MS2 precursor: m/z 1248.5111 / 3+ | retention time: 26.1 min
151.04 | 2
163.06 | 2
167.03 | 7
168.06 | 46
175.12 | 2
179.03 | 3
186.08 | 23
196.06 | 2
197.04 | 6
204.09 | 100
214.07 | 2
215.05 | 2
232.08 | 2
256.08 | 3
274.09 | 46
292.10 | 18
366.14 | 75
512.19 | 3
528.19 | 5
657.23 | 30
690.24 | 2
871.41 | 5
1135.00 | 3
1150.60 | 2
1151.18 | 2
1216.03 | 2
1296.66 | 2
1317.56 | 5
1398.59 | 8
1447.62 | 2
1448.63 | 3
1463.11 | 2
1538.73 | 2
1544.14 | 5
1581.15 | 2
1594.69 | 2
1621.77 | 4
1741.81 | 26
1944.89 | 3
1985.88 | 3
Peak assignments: -
Leading candidate: unidentified
Precursor neutral mass: 3742.511 Da

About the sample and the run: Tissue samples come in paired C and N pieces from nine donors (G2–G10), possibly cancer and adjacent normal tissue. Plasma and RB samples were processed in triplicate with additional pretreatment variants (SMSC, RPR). Proteins were proteolysed with trypsin. How were the ions fragmented? By HCD.